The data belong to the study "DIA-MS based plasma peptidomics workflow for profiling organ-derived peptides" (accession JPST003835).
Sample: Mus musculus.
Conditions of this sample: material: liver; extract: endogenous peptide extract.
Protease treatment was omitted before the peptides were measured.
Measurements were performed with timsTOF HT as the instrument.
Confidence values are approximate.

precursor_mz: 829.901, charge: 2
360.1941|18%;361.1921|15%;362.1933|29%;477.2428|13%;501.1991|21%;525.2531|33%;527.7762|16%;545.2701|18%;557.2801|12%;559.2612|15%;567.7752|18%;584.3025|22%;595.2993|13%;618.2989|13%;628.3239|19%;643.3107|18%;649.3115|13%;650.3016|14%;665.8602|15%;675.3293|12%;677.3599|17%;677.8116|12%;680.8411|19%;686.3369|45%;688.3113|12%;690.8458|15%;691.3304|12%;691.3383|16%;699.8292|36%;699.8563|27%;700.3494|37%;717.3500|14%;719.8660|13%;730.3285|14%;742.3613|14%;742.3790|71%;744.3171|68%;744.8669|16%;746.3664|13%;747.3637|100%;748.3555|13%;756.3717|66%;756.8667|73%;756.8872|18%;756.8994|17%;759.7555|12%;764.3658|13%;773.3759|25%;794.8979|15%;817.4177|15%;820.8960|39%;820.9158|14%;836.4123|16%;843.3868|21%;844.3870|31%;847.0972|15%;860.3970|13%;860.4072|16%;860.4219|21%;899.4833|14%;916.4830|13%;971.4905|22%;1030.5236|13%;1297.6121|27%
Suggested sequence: (ac)-AGQSDKDVKYYTLE [99%]
Modified residues: acetylation on the N-terminus | Chemical formula: C73H111N17O27 | Monoisotopic mass: 1657.7835 Da | Share of listed intensity explained: 50% | Bonds covered: 12 of 13 | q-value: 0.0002 | Protein: Cytochrome b5 (Cyb5a, P56395) | Residues: 2-15 | Species: Mus musculus | Observed mass: 1657.787 Da
Peak annotations: [(747.3637, "b13-18^2"), (756.8667, "b13^2 iso1"), (744.3171, "b7"), (756.3717, "b13^2"), (820.8960, "prec-18^2"), (699.8292, "b12^2"), (525.2531, "y4"), (362.1933, "y3"), (1297.6121, "b11"), (773.3759, "y13^2"), (971.4905, "b9"), (843.3868, "b8"), (501.1991, "b5"), (680.8411, "y11^2"), (628.3239, "y10-18^2"), (567.7752, "b10^2"), (744.8669, "y12^2"), (559.2612, "b10-17^2"), (1030.5236, "y8"), (649.3115, "b11^2"), (764.3658, "y13-18^2"), (477.2428, "b9-18^2"), (688.3113, "y5"), (691.3304, "b12-17^2")]